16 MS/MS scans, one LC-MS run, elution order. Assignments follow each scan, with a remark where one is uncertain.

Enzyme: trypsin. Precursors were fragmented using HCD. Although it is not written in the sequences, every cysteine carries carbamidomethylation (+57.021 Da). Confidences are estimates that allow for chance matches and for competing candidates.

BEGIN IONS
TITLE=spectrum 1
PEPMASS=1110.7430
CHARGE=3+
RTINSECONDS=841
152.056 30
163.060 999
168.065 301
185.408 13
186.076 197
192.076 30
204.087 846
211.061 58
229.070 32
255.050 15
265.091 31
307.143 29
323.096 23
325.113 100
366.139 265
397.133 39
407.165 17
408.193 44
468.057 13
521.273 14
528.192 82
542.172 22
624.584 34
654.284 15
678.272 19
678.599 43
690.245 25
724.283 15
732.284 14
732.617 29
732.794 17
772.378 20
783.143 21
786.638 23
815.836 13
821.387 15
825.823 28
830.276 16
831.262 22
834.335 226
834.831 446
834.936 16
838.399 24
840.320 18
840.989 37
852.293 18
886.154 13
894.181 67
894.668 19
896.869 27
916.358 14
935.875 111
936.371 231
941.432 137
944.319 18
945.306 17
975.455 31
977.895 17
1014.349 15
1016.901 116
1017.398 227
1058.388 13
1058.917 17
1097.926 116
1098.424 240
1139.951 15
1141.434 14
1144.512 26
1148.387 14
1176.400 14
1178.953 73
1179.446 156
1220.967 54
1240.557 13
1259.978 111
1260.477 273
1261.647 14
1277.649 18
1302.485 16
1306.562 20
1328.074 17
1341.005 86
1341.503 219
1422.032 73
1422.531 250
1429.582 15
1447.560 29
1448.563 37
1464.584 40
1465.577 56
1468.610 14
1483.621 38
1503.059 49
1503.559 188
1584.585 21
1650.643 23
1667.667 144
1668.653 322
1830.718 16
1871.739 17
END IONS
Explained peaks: 168.065 (oxonium HexNAc-2H2O), 186.076 (oxonium HexNAc-H2O), 204.087 (oxonium HexNAc), 307.143 (y2), 366.139 (oxonium HexHexNAc), 408.193 (y3), 521.273 (y4), 528.192 (oxonium Hex2HexNAc), 678.272 (Y3+++), 732.284 (Y4+++), 732.617 (Y4+++ 13C), 732.794 (Y0++), 772.378 (y6), 830.276 (b7), 834.335 (Y1++), 834.831 (Y1++ 13C), 935.875 (Y2++), 936.371 (Y2++ 13C), 944.319 (b8), 1016.901 (Y3++), 1017.398 (Y3++ 13C), 1097.926 (Y4++), 1098.424 (Y4++ 13C), 1141.434 (b10-NH3), 1178.953 (Y5++), 1179.446 (Y5++ 13C), 1464.584 (Y0), 1465.577 (Y0 13C), 1667.667 (Y1)
First choice: DSCESNHN[+1864.6342]ITCK selected as M+1 (probable, 90%)
Molecular formula: C125H205N21O79S2
Order not shown by the fragments: D1-N6, C11-K12

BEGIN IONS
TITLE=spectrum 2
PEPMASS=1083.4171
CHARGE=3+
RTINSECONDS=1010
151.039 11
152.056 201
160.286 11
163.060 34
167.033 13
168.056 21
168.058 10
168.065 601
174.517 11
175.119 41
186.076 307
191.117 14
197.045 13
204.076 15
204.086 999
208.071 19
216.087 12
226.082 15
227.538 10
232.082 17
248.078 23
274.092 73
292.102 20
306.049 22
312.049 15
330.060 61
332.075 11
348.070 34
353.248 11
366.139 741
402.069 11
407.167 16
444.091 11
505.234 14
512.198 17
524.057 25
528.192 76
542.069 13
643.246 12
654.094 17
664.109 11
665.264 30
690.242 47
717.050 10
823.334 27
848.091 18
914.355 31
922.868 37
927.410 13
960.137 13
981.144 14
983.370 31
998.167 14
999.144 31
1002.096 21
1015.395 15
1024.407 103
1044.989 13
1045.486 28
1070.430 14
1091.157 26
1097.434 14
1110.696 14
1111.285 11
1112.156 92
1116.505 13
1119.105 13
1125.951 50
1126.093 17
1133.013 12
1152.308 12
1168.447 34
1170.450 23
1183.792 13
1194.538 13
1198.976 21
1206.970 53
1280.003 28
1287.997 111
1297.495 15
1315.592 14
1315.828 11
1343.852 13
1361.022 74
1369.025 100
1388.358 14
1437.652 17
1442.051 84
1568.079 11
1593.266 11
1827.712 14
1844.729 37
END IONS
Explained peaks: 168.065 (oxonium HexNAc-2H2O), 175.119 (y1), 186.076 (oxonium HexNAc-H2O), 191.117 (a2), 204.086 (oxonium HexNAc), 366.139 (oxonium HexHexNAc), 505.234 (y4), 512.198 (oxonium HexHexNAcFuc), 528.192 (oxonium Hex2HexNAc), 665.264 (y5), 823.334 (y7), 922.868 (Y0++), 983.370 (y8), 1024.407 (Y1++), 1097.434 (Y1+Fuc++), 1125.951 (Y2++), 1168.447 (y10), 1198.976 (Y2+Fuc++), 1206.970 (Y3++), 1287.997 (Y4++), 1297.495 (y11), 1369.025 (Y5++), 1844.729 (Y0)
First choice: FANNTEGQCGTCTNDR, glycosylated (about 1404 Da of glycan, composition uncertain) (probable, 90%)

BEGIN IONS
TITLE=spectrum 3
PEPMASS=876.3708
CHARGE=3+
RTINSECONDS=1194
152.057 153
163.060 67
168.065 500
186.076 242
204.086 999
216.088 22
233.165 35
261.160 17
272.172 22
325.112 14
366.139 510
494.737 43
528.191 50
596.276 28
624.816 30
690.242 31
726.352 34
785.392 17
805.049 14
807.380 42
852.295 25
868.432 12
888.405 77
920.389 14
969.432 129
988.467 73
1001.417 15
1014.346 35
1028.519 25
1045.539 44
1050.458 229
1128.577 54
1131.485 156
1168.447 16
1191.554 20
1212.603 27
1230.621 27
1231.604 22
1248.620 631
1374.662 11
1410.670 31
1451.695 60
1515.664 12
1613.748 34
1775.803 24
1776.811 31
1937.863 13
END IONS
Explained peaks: 168.065 (oxonium HexNAc-2H2O), 186.076 (oxonium HexNAc-H2O), 204.086 (oxonium HexNAc), 233.165 (a2), 261.160 (b2), 272.172 (y2), 366.139 (oxonium HexHexNAc), 528.191 (oxonium Hex2HexNAc), 624.816 (Y1++), 726.352 (Y2++), 785.392 (y8), 807.380 (Y3++), 888.405 (Y4++), 969.432 (Y5++), 1045.539 (Y0), 1248.620 (Y1), 1451.695 (Y2), 1613.748 (Y3), 1775.803 (Y4), 1776.811 (Y4 13C), 1937.863 (Y5)
First choice: FLPSN[+1581.5551]GSAPR (probable, 90%)
Molecular formula: C106H171N17O59
Precursor error: +0.1 ppm
Order not shown by the fragments: F1-L2, P3-A8, P9-R10

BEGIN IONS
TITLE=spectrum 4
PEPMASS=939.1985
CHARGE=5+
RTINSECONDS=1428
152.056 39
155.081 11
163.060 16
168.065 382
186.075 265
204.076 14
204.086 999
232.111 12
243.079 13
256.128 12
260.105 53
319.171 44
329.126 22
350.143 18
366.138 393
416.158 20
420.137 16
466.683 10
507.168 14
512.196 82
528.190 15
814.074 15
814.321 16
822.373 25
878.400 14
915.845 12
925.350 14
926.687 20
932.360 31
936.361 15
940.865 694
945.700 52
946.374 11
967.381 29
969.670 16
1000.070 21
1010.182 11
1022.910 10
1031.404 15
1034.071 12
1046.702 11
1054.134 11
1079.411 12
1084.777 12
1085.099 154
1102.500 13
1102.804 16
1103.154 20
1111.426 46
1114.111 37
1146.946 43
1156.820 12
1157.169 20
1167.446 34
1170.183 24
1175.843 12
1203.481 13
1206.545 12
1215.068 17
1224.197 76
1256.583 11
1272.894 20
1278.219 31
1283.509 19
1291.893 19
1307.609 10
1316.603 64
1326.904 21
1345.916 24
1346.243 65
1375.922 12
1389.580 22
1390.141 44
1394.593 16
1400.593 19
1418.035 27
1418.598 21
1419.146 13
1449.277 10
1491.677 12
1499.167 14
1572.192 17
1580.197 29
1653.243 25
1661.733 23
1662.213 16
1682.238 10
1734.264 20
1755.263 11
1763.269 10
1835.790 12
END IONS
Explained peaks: no assignments
First choice: unknown

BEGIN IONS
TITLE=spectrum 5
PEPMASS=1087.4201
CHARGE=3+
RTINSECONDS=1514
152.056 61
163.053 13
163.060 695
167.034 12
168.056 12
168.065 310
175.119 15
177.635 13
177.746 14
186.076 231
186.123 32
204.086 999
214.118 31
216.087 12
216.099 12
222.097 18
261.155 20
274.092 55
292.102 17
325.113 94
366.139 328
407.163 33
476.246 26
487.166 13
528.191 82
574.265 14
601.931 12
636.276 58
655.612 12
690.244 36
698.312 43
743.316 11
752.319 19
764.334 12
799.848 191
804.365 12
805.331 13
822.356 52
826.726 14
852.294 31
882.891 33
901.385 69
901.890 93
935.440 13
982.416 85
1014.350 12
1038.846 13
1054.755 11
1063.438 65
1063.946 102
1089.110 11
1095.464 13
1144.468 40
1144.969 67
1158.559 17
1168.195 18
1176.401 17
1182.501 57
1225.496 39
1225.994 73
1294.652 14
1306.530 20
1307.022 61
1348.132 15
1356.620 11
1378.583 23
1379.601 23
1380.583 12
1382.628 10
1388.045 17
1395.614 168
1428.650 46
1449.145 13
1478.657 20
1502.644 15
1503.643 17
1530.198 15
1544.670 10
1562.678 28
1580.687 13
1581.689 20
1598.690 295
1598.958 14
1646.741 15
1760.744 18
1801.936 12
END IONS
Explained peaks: 168.065 (oxonium HexNAc-2H2O), 186.076 (oxonium HexNAc-H2O), 186.123 (a2), 204.086 (oxonium HexNAc), 214.118 (b2), 216.099 (NT internal), 261.155 (y2), 366.139 (oxonium HexHexNAc), 476.246 (y4), 528.191 (oxonium Hex2HexNAc), 574.265 (b5), 636.276 (y5), 698.312 (Y0++), 743.316 (b6-NH3), 799.848 (Y1++), 805.331 (y6-NH3), 822.356 (y6), 901.385 (Y2++), 901.890 (Y2++ 13C), 935.440 (y7), 982.416 (Y3++), 1063.438 (Y4++), 1063.946 (Y4++ 13C), 1095.464 (y8), 1144.468 (Y5++), 1144.969 (Y5++ 13C), 1182.501 (y9), 1395.614 (Y0), 1598.690 (Y1)
First choice: NVSCLWCNTNK, glycosylated (about 1865 Da of glycan, composition uncertain) (probable, 90%)

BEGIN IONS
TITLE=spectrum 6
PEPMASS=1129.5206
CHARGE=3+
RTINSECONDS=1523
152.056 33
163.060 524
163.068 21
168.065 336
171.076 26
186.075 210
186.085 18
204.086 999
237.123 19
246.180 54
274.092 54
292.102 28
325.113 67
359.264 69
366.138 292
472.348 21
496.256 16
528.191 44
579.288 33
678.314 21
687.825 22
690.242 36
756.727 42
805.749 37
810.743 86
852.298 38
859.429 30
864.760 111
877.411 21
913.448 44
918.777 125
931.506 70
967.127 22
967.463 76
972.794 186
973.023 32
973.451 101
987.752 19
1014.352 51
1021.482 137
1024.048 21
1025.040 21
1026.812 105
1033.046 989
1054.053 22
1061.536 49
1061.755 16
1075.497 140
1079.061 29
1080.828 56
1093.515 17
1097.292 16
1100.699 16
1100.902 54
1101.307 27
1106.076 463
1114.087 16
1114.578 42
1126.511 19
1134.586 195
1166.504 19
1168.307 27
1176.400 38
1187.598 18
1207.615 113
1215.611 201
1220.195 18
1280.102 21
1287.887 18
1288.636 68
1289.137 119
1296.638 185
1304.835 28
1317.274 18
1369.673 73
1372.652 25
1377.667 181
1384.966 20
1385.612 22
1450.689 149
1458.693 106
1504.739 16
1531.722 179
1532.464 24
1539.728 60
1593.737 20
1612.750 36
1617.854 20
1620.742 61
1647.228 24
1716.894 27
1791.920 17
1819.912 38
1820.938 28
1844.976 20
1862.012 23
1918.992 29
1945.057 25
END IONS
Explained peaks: 168.065 (oxonium HexNAc-2H2O), 186.075 (oxonium HexNAc-H2O), 186.085 (AN internal), 204.086 (oxonium HexNAc), 237.123 (a2), 246.180 (y2), 359.264 (y3), 366.138 (oxonium HexHexNAc), 472.348 (y4), 528.191 (oxonium Hex2HexNAc), 579.288 (b5), 756.727 (Y2+++), 810.743 (Y3+++), 864.760 (Y4+++), 877.411 (b8), 918.777 (Y5+++), 931.506 (Y0++), 1033.046 (Y1++), 1061.536 (b10), 1106.076 (Y1+Fuc++), 1134.586 (Y2++), 1207.615 (Y2+Fuc++), 1215.611 (Y3++), 1296.638 (Y4++), 1372.652 (b13-H2O), 1377.667 (Y5++), 1862.012 (Y0)
First choice: YTGTRPSNLANNTILVK plus an N-glycan near 1525 Da; its composition is open (probable, 90%)

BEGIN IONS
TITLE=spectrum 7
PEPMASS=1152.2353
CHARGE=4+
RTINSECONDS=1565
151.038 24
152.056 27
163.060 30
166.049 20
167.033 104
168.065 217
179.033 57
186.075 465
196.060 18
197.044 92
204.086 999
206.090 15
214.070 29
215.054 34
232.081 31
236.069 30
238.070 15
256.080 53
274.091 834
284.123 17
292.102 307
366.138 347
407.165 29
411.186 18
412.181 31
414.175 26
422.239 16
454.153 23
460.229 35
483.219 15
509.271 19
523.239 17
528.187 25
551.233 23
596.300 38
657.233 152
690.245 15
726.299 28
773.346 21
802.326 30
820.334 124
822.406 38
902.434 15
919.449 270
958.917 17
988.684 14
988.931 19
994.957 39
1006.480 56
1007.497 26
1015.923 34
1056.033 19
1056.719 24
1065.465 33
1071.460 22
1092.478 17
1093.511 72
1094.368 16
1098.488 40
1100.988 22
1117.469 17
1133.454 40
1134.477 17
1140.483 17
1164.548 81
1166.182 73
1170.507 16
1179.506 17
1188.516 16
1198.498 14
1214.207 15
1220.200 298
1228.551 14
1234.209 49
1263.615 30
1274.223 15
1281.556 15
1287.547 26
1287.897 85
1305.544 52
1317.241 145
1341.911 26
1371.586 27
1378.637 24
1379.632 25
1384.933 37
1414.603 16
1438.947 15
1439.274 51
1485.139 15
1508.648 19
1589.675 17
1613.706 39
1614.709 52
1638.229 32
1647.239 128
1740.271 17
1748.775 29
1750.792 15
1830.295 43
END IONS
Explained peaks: 168.065 (oxonium HexNAc-2H2O), 186.075 (oxonium HexNAc-H2O), 204.086 (oxonium HexNAc), 274.091 (oxonium NeuAc-H2O), 284.123 (PGE internal), 292.102 (oxonium NeuAc), 366.138 (oxonium HexHexNAc), 407.165 (HGPD internal), 411.186 (PDPT internal), 412.181 (PGEQ internal), 414.175 (b3), 422.239 (y3), 460.229 (y8++), 483.219 (PGEQA internal), 509.271 (y4), 523.239 (a4), 528.187 (oxonium Hex2HexNAc), 551.233 (b4), 596.300 (y5), 657.233 (oxonium HexHexNAcNeuAc), 802.326 (b7-H2O), 820.334 (b7), 822.406 (y7), 902.434 (y8-NH3), 919.449 (y8), 994.957 (y19++), 1006.480 (y9), 1015.923 (b19++), 1065.465 (b20++), 1092.478 (b21-NH3++), 1093.511 (y10), 1098.488 (Y0+++), 1100.988 (b21++), 1133.454 (b10), 1164.548 (y11), 1166.182 (Y1+++), 1179.506 (b23-NH3++), 1228.551 (y24-H2O++), 1263.615 (y12), 1287.547 (b12-H2O), 1305.544 (b12), 1378.637 (y13), 1379.632 (y13 13C), 1647.239 (Y0++), 1748.775 (Y1++)
First choice: EFHHGPDPTDTAPGEQAQDVASSPPESSFQK and O-linked sugar of composition HexNAc2Hex2NeuAc2 (+1312.455 Da), position not fixed by the fragments (probable, 90%)

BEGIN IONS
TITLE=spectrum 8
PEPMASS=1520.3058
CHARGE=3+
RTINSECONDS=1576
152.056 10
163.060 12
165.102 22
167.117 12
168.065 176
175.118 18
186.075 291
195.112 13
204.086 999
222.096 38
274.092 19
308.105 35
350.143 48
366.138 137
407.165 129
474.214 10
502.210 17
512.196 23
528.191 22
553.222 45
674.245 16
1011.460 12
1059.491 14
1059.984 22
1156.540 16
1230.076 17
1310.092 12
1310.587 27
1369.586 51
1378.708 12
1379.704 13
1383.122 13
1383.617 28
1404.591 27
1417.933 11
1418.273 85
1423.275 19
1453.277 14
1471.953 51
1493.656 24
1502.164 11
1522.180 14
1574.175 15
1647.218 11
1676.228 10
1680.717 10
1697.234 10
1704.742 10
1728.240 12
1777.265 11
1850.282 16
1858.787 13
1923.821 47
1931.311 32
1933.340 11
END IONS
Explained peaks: no assignments
First choice: none found

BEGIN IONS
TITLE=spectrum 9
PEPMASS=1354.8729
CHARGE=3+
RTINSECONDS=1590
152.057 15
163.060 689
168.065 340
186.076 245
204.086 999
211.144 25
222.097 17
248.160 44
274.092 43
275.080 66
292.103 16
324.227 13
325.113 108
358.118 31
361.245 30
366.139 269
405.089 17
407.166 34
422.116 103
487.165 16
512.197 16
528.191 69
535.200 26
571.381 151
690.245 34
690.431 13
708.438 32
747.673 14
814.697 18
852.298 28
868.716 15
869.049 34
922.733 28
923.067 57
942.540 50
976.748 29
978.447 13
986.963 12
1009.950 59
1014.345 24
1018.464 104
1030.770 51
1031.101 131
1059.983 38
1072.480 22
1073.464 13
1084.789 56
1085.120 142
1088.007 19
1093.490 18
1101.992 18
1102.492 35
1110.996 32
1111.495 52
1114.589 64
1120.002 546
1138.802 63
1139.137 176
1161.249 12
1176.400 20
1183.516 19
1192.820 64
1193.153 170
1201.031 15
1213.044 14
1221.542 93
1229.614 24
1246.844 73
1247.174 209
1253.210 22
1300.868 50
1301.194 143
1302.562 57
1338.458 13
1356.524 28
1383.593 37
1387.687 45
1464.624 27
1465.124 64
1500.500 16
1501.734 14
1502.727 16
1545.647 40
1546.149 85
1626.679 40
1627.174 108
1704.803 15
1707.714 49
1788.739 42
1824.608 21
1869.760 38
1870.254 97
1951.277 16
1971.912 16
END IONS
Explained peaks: 168.065 (oxonium HexNAc-2H2O), 186.076 (oxonium HexNAc-H2O), 204.086 (oxonium HexNAc), 211.144 (PL internal), 248.160 (y2), 275.080 (b2), 324.227 (PLI internal), 358.118 (b3-CH4SO), 361.245 (y3), 366.139 (oxonium HexHexNAc), 405.089 (b3-NH3), 422.116 (b3), 528.191 (oxonium Hex2HexNAc), 535.200 (b4), 571.381 (y5), 690.431 (y6-H2O), 708.438 (y6), 814.697 (Y2+++), 868.716 (Y3+++), 869.049 (Y3+++ 13C), 922.733 (Y4+++), 923.067 (Y4+++ 13C), 942.540 (y8), 976.748 (Y5+++), 1018.464 (Y0++), 1114.589 (y10), 1120.002 (Y1++), 1221.542 (Y2++), 1229.614 (y11), 1302.562 (Y3++), 1383.593 (Y4++), 1387.687 (y13), 1464.624 (Y5++), 1465.124 (Y5++ 13C), 1501.734 (y14), 1502.727 (y14 13C)
First choice: CNM[+15.9949]INGTDGDSFHPLITK carrying about 2027 Da of N-glycan of unsettled composition (probable, 90%)

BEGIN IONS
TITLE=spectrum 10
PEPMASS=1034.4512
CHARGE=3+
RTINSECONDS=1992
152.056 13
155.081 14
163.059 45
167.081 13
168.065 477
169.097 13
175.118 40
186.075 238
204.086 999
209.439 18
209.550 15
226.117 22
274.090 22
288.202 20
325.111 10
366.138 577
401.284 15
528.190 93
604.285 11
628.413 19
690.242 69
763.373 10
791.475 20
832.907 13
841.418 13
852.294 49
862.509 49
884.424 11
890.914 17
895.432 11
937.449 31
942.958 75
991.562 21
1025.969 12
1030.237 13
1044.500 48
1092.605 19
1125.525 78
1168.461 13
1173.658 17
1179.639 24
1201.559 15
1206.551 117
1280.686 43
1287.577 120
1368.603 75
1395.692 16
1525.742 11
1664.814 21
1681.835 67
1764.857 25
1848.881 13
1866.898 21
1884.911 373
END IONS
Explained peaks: 155.081 (b2-H2O), 168.065 (oxonium HexNAc-2H2O), 175.118 (y1), 186.075 (oxonium HexNAc-H2O), 204.086 (oxonium HexNAc), 288.202 (y2), 366.138 (oxonium HexHexNAc), 401.284 (y3), 528.190 (oxonium Hex2HexNAc), 628.413 (y5), 791.475 (y6), 841.418 (Y0++), 862.509 (y7), 942.958 (Y1++), 991.562 (y8), 1044.500 (Y2++), 1092.605 (y9), 1125.525 (Y3++), 1168.461 (b11), 1179.639 (y10), 1206.551 (Y4++), 1280.686 (y11), 1287.577 (Y5++), 1395.692 (y12), 1681.835 (Y0), 1884.911 (Y1)
First choice: TAN[+1419.5022]DTSTEAYNLLLR (probable, 90%)
Molecular formula: C125H205N23O67
Precursor error: -0.8 ppm
Order not shown by the fragments: T1-N3

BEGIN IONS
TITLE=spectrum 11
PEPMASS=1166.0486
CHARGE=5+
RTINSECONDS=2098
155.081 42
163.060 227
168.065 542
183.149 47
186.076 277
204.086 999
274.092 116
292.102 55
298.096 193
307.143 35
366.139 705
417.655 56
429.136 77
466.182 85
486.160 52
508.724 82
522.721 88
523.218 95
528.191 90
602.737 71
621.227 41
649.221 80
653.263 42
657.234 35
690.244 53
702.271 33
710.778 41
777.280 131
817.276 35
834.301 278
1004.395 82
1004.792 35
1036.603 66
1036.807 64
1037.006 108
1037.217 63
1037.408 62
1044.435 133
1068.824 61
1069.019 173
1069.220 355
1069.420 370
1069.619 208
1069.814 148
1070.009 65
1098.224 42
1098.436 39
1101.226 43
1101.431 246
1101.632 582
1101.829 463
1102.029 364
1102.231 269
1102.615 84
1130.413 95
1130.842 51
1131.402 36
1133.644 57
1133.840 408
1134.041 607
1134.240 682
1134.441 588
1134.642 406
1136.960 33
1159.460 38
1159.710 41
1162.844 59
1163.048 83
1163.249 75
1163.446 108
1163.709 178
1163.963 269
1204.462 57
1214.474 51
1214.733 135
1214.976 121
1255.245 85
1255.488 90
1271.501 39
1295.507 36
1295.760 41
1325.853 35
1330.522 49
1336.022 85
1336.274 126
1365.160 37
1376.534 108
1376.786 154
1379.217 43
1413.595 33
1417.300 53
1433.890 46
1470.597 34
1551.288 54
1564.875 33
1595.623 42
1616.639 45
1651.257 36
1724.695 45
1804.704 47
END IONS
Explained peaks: 168.065 (oxonium HexNAc-2H2O), 186.076 (oxonium HexNAc-H2O), 204.086 (oxonium HexNAc), 298.096 (b2), 307.143 (y2), 366.139 (oxonium HexHexNAc), 417.655 (b7++), 429.136 (b3), 466.182 (b8++), 486.160 (b4), 522.721 (b9++), 523.218 (y4), 528.191 (oxonium Hex2HexNAc), 602.737 (b10++), 621.227 (a5), 649.221 (b5), 653.263 (b11++), 710.778 (b12++), 777.280 (b6), 817.276 (b7-NH3), 834.301 (b7), 1044.435 (b9), 1068.824 (Y5^5), 1069.019 (Y5^5 13C), 1069.220 (Y5^5 13C2), 1069.420 (Y5^5 13C3), 1163.446 (Y1++++), 1204.462 (b10)
First choice: CHMGYQGPLCTDCMDGYFSSLRNETHSICTACDESCK with an N-glycan of about 1378 Da, composition not settled (probable, 90%)

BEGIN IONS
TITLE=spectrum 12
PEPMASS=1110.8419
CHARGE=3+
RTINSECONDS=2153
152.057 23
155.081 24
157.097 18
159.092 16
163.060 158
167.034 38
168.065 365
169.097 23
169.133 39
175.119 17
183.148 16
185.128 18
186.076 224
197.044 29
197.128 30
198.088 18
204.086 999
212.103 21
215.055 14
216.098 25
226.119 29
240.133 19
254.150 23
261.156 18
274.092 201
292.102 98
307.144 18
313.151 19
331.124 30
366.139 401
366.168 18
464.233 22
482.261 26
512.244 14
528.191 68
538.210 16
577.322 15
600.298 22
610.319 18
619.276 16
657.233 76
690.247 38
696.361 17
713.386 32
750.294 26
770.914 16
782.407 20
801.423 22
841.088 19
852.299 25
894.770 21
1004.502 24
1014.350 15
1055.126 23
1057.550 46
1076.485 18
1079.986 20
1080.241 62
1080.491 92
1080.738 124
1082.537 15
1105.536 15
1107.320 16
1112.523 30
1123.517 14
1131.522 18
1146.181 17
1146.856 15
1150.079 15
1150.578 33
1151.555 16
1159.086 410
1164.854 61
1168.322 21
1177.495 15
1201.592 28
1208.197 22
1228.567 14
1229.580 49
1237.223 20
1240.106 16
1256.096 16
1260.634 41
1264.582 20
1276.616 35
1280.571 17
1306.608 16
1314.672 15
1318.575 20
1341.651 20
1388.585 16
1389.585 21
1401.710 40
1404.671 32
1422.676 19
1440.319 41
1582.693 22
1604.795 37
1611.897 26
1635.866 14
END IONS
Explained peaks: 155.081 (GP internal), 157.097 (b2), 159.092 (imm. W), 168.065 (oxonium HexNAc-2H2O), 186.076 (oxonium HexNAc-H2O), 198.088 (TN-H2O internal), 204.086 (oxonium HexNAc), 216.098 (TN internal), 240.133 (b3-H2O), 261.156 (y2), 331.124 (TND internal), 366.139 (oxonium HexHexNAc), 528.191 (oxonium Hex2HexNAc), 600.298 (b6), 696.361 (b7-NH3), 713.386 (b7), 782.407 (b8-H2O), 801.423 (y7), 894.770 (Y3+++), 1057.550 (Y0++), 1159.086 (Y1++), 1201.592 (y11), 1260.634 (Y2++), 1314.672 (y12), 1341.651 (Y3++), 1401.710 (y13), 1422.676 (Y4++)
First choice: GVTNDLLSIQGNTGPSWINK plus an N-glycan near 1216 Da; its composition is open (probable, 90%)

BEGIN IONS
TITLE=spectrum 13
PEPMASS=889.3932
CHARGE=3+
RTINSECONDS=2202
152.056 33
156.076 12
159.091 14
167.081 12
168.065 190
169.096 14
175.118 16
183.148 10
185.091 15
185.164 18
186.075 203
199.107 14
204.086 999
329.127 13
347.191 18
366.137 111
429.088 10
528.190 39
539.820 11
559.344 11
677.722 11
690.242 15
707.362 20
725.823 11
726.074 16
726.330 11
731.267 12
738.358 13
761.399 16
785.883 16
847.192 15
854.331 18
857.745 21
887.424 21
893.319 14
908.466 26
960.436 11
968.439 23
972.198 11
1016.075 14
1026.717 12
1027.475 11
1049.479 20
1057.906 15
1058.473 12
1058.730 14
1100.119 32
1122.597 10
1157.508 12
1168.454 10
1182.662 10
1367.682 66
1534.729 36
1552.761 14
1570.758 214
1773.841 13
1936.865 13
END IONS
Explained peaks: 168.065 (oxonium HexNAc-2H2O), 186.075 (oxonium HexNAc-H2O), 204.086 (oxonium HexNAc), 329.127 (b3-H2O), 347.191 (y3), 366.137 (oxonium HexHexNAc), 528.190 (oxonium Hex2HexNAc), 559.344 (y5), 761.399 (y7), 785.883 (Y1++), 887.424 (Y2++), 908.466 (y8), 968.439 (Y3++), 1049.479 (Y4++), 1122.597 (y10), 1367.682 (Y0), 1570.758 (Y1), 1773.841 (Y2)
First choice: N[+1298.4760]MTLFSDLVAEK (probable, 90%)
Molecular formula: C110H180N18O55S
Precursor error: +0.6 ppm
Order not shown by the fragments: N1-M2, T3-L4, S6-D7, L8-V9, A10-K12

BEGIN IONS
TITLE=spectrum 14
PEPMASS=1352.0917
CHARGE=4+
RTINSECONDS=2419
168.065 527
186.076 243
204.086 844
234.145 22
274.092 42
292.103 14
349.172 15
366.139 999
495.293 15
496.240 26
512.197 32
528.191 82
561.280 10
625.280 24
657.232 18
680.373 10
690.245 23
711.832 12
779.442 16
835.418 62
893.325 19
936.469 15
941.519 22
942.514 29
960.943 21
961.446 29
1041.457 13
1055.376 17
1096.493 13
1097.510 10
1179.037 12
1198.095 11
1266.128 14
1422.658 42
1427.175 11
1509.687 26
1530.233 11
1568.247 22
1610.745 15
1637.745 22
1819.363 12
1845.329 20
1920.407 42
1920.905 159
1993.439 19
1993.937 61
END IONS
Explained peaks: 168.065 (oxonium HexNAc-2H2O), 186.076 (oxonium HexNAc-H2O), 204.086 (oxonium HexNAc), 234.145 (y2), 349.172 (y3), 366.139 (oxonium HexHexNAc), 495.293 (PGVLQ internal), 496.240 (y4), 512.197 (oxonium HexHexNAcFuc), 528.191 (oxonium Hex2HexNAc), 625.280 (y5), 711.832 (y12++), 835.418 (y7), 936.469 (y8), 960.943 (y17++), 961.446 (y17++ 13C), 1096.493 (y9), 1097.510 (y19++), 1179.037 (y20++), 1422.658 (y12), 1509.687 (y13), 1568.247 (y29++), 1637.745 (y15), 1920.407 (Y1++), 1920.905 (Y1++ 13C), 1993.439 (Y1+Fuc++), 1993.937 (Y1+Fuc++ 13C)
First choice: ANTSQPGVLQGGAVYLCPWGASPTQCTPIEFDSK plus an N-glycan near 1769 Da; its composition is open (probable, 90%)

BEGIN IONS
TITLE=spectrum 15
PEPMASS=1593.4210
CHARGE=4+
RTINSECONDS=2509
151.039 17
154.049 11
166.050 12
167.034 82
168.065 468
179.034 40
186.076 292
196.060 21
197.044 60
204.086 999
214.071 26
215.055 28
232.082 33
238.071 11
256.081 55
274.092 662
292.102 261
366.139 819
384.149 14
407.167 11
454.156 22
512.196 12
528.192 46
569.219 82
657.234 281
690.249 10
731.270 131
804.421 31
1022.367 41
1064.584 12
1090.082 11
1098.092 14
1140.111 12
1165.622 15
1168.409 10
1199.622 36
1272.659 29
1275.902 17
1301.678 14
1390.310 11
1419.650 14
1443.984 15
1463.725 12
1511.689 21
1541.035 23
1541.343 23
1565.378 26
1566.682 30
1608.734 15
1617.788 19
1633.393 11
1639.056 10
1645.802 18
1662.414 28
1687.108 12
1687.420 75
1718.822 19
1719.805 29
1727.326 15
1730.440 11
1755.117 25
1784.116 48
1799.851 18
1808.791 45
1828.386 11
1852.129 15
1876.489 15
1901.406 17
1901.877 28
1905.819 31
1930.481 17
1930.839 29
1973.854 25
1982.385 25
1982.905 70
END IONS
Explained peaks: no assignments
First choice: unknown

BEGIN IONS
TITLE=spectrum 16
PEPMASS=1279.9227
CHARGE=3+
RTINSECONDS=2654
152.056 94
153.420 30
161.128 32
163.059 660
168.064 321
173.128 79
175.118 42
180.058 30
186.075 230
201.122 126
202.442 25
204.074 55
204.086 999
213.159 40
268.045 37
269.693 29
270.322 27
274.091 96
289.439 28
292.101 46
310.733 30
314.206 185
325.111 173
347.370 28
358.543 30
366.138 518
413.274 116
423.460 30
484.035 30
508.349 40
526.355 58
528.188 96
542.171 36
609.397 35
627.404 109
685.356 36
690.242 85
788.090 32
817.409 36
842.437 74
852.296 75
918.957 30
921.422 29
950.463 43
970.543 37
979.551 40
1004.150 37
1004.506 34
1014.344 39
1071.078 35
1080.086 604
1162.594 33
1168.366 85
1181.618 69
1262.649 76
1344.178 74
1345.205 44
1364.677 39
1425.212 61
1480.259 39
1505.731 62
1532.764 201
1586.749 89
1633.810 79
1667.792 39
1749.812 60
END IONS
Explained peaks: 168.064 (oxonium HexNAc-2H2O), 173.128 (a2), 175.118 (y1), 186.075 (oxonium HexNAc-H2O), 201.122 (b2), 204.086 (oxonium HexNAc), 213.159 (LV internal), 274.091 (oxonium NeuAc-H2O), 292.101 (oxonium NeuAc), 314.206 (b3), 366.138 (oxonium HexHexNAc), 413.274 (b4), 508.349 (b5-H2O), 526.355 (b5), 528.188 (oxonium Hex2HexNAc), 609.397 (b6-H2O), 627.404 (b6), 788.090 (Y2+++), 1080.086 (Y1++), 1181.618 (Y2++), 1262.649 (Y3++)
First choice: SLLVLTPAGLTQMLNQTR plus an N-glycan near 1882 Da; its composition is open (probable, 90%)